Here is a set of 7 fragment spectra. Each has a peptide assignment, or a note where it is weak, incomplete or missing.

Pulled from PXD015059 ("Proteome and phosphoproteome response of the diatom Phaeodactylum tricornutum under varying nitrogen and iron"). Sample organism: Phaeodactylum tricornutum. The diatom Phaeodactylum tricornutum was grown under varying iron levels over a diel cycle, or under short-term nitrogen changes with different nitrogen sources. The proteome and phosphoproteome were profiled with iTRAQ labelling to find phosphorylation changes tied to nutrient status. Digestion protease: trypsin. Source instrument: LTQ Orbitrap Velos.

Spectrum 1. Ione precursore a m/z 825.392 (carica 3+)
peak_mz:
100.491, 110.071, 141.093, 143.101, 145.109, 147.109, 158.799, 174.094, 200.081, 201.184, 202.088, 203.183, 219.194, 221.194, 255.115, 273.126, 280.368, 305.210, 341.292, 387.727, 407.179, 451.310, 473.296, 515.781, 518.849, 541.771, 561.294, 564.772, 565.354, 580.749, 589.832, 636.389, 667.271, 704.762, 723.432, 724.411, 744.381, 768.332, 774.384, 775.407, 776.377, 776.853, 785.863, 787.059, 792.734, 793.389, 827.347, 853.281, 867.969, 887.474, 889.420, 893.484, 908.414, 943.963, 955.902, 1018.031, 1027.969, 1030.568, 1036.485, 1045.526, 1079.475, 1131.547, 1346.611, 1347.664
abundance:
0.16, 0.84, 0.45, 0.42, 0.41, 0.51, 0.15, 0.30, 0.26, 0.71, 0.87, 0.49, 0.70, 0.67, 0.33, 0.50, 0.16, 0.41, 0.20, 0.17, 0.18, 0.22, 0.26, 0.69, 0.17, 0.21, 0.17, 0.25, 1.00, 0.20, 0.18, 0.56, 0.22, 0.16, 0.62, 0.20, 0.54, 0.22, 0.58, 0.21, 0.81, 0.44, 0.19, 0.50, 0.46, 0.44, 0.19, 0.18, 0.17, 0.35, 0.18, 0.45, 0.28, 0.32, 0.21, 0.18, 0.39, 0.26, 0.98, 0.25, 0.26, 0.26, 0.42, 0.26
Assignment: [+304.2054]-PAADDLEDTNHS[+79.9663]TSAGGK[+304.2054], 0.75; or [+304.2054]-PAADDLEDTNHST[+79.9663]SAGGK[+304.2054], 0.15; or [+304.2054]-PAADDLEDTNHSTS[+79.9663]AGGK[+304.2054], 0.05
These differ only in where the modification sits.
Annotated peaks for the leading candidate: 451.310 y1 | 565.354 y3 | 636.389 y4 | 723.432 y5 | 564.772 y8^2 | 908.414 y14^2 | 473.296 b2 | 774.384 b5 | 887.474 b6 | 1131.547 b8 | 1346.611 b10 | 893.484 y7-H3PO4 | 1030.568 y8-H3PO4 | 515.781 y8-H3PO4^2 | 1027.969 y17-H2O^2 | 776.853 b12-H3PO4^2 | 792.734 parent-H3PO4^3 | 110.071 imm H | 305.210 whole tag

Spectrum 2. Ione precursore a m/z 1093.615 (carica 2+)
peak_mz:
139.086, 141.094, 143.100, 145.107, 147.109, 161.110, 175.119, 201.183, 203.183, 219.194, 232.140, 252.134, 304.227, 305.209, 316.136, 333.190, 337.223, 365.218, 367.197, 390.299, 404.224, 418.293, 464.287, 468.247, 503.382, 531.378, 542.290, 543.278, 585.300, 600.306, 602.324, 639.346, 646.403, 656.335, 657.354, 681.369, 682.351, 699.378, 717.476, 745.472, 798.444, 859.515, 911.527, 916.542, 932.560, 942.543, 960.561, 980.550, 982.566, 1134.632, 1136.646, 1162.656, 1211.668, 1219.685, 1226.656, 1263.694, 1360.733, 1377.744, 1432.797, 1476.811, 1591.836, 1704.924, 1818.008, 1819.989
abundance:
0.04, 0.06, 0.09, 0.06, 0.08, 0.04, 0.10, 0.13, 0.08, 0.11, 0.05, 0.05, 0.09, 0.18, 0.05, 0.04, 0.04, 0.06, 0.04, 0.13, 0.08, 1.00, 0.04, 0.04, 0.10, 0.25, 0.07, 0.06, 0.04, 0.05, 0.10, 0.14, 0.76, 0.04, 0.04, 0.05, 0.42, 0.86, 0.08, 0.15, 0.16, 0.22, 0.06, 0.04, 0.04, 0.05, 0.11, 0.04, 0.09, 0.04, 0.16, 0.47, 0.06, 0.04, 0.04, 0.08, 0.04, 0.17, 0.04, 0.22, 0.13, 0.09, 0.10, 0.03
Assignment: [+304.2054]-LIDVNTPM[+15.9949]AIVPPTATGR, 0.99
Chemical formula: C89[13C]7H164N25[15N]O29S | Bonds covered: 15 of 17
Annotated peaks: 175.119 y1 | 232.140 y2 | 333.190 y3 | 404.224 y4 | 602.324 y6 | 699.378 y7 | 798.444 y8 | 911.527 y9 | 982.566 y10 | 1226.656 y12 | 418.293 b1 | 531.378 b2 | 646.403 b3 | 745.472 b4 | 859.515 b5 | 960.561 b6 | 585.300 y6-NH3 | 681.369 y7-H2O | 682.351 y7-NH3 | 1162.656 y12-CH4SO | 1263.694 y13-CH4SO | 1377.744 y14-CH4SO | 1476.811 y15-CH4SO | 1591.836 y16-CH4SO | 1704.924 y17-CH4SO | 942.543 b6-H2O | 390.299 a1 | 503.382 a2 | 717.476 a4 | 367.197 int. PPTA | 468.247 int. PPTAT | 305.209 whole tag

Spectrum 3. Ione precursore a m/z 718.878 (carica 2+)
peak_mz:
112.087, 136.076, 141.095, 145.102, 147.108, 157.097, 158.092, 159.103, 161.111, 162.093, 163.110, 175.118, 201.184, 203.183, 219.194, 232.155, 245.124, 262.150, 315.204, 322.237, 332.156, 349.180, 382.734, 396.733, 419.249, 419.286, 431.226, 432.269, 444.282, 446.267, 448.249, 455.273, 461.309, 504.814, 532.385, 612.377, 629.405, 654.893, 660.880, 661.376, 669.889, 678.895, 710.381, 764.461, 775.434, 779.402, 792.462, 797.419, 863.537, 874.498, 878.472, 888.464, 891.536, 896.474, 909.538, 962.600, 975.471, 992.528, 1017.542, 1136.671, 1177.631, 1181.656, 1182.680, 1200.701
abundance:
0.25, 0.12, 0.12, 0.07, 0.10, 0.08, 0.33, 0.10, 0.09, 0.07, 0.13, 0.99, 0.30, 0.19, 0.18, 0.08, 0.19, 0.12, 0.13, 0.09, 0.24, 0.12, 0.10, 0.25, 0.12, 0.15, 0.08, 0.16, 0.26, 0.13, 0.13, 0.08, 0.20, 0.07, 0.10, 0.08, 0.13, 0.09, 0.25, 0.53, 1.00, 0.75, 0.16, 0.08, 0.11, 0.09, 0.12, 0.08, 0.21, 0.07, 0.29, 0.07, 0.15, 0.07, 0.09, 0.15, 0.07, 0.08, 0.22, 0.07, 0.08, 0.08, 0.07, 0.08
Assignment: [+304.2054]-RVS[+79.9663]YVVSSR, 0.99
Chemical formula: C52[13C]7H102N18[15N]O20P | Bonds covered: 6 of 8
Annotated peaks: 175.118 y1 | 262.150 y2 | 349.180 y3 | 448.249 y4 | 710.381 y6 | 461.309 b1 | 158.092 y1-NH3 | 245.124 y2-NH3 | 332.156 y3-NH3 | 431.226 y4-NH3 | 779.402 y7-H3PO4 | 878.472 y8-H3PO4 | 629.405 b3-H3PO4 | 792.462 b4-H3PO4 | 396.733 b4-H3PO4^2 | 891.536 b5-H3PO4 | 446.267 b5-H3PO4^2 | 532.385 a2 | 669.889 parent-H3PO4^2 | 112.087 imm R-NH3 | 136.076 imm Y

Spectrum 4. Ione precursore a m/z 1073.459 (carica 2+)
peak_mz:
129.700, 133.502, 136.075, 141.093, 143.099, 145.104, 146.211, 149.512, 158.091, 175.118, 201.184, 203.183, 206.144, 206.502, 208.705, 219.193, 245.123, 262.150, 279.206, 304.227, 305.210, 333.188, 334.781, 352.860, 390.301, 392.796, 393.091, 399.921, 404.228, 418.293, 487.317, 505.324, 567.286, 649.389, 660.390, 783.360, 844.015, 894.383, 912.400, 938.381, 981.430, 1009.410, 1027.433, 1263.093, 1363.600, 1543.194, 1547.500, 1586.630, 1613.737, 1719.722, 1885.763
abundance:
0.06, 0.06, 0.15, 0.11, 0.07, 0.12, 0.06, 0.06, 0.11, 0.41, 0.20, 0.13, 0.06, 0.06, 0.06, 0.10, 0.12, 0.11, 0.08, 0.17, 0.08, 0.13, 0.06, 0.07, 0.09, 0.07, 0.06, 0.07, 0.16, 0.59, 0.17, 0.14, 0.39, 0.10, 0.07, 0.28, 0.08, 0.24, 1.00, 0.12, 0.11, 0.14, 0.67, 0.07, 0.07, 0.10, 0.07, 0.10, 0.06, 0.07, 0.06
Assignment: [+304.2054]-LSSGS[+79.9663]TSDDESEYAASR, 0.50; or [+304.2054]-LSSGSTS[+79.9663]DDESEYAASR, 0.20; or [+304.2054]-LSS[+79.9663]GSTSDDESEYAASR, 0.15; or [+304.2054]-LSSGST[+79.9663]SDDESEYAASR, 0.10
These differ only in where the modification sits.
Annotated peaks for the leading candidate: 175.118 y1 | 262.150 y2 | 333.188 y3 | 404.228 y4 | 567.286 y5 | 783.360 y7 | 912.400 y8 | 1027.433 y9 | 418.293 b1 | 505.324 b2 | 649.389 b4 | 158.091 y1-NH3 | 245.123 y2-NH3 | 894.383 y8-H2O | 1009.410 y9-H2O | 487.317 b2-H2O | 390.301 a1 | 136.075 imm Y | 305.210 whole tag

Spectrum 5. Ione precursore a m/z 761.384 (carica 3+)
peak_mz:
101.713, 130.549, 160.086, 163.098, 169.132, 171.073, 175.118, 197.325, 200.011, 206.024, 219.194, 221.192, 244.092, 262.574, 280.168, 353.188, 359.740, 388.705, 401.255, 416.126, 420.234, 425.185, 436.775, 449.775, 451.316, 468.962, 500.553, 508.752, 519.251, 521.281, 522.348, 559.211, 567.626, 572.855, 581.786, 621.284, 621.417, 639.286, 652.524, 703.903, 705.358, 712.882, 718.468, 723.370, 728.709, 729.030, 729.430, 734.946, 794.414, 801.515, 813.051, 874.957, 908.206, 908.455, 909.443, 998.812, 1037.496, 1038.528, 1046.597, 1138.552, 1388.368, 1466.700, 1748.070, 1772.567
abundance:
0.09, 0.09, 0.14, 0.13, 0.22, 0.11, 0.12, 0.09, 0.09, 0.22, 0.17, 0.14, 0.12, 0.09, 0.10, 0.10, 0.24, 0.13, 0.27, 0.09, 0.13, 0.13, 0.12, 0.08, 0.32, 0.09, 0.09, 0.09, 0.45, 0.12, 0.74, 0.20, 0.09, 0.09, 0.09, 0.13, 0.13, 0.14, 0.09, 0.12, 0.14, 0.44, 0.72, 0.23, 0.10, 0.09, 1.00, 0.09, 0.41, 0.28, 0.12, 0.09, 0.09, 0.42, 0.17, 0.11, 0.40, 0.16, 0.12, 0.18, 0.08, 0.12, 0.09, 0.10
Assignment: [+304.2054]-DTTTANETSSAT[+79.9663]PVAK[+304.2054], 0.98
Chemical formula: C78[13C]14H157N24[15N]2O38P | Bonds covered: 11 of 15
Annotated peaks: 451.316 y1 | 522.348 y2 | 621.417 y3 | 718.468 y4 | 359.740 y4^2 | 420.234 b1 | 521.281 b2 | 723.370 b4 | 794.414 b5 | 908.455 b6 | 1037.496 b7 | 1138.552 b8 | 801.515 y5-H3PO4 | 401.255 y5-H3PO4^2 | 436.775 y6-H3PO4^2 | 1046.597 y8-H3PO4 | 705.358 b4-H2O | 1466.700 b12-H3PO4 | 728.709 parent-H3PO4^3 | 244.092 int. NE

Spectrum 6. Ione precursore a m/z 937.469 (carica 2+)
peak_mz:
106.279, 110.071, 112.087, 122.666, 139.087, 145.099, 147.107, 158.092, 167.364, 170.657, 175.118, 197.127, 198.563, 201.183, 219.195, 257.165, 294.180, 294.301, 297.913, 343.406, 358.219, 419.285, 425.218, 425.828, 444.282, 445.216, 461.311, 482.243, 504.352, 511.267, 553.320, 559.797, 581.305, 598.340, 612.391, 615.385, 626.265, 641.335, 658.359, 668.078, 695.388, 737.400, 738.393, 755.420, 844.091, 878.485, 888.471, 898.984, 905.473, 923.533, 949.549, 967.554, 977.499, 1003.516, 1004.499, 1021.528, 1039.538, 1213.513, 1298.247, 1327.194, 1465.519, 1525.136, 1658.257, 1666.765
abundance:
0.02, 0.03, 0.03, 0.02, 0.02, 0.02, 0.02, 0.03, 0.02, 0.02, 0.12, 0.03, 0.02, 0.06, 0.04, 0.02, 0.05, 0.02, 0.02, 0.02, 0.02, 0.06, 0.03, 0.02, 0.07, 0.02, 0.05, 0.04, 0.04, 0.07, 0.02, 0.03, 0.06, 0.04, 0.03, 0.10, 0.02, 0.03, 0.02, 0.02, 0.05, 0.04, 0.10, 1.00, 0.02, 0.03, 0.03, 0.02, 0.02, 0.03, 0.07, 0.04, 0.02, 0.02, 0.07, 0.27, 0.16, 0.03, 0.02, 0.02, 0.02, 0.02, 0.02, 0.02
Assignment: [+304.2054]-RAT[+79.9663]GSFDPPVMGVR, 0.55; or [+304.2054]-RATGS[+79.9663]FDPPVMGVR, 0.35
These differ only in where the modification sits.
Annotated peaks for the leading candidate: 175.118 y1 | 755.420 y7 | 461.311 b1 | 158.092 y1-NH3 | 445.216 y4-NH3 | 641.335 y6-NH3 | 738.393 y7-NH3 | 615.385 b3-H3PO4 | 1021.528 b7-H3PO4 | 511.267 b7-H3PO4^2 | 559.797 b8-H3PO4^2 | 504.352 a2 | 888.471 parent-H3PO4^2 | 197.127 int. PV | 294.180 int. PPV | 425.218 int. PPVM | 482.243 int. PPVMG | 581.305 int. PPVMGV | 112.087 imm R-NH3

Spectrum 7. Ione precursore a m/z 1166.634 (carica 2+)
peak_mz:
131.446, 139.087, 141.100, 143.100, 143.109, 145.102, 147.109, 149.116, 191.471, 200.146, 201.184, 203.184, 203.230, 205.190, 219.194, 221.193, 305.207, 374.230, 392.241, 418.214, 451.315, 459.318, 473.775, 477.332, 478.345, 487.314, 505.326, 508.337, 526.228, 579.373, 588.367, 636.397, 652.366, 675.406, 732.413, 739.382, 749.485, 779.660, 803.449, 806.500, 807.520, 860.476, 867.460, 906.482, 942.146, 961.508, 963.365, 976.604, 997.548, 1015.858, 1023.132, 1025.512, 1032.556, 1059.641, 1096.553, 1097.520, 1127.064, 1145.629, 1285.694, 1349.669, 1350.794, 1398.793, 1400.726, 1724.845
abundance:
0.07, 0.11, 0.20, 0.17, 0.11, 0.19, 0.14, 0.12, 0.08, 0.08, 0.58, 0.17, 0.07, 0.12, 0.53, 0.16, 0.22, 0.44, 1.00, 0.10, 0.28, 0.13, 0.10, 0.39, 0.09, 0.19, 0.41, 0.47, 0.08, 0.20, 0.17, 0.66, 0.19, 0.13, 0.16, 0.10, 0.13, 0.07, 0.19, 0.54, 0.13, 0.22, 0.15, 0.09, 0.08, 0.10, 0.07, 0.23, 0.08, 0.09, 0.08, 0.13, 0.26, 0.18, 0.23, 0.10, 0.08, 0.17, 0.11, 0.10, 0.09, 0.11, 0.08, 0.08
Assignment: [+304.2054]-SIM[+15.9949]SGAGTALM[+15.9949]GIGIGAGK[+304.2054], 0.99
Chemical formula: C85[13C]14H174N26[15N]2O31S2 | Bonds covered: 14 of 18
Annotated peaks: 451.315 y1 | 508.337 y2 | 579.373 y3 | 636.397 y4 | 749.485 y5 | 806.500 y6 | 976.604 y8 | 392.241 b1 | 505.326 b2 | 652.366 b3 | 739.382 b4 | 867.460 b6 | 1025.512 b8 | 1096.553 b9 | 1059.641 y9-CH4SO | 487.314 b2-H2O | 588.367 b3-CH4SO | 732.413 b5-CH4SO | 803.449 b6-CH4SO | 860.476 b7-CH4SO | 1032.556 b9-CH4SO | 477.332 a2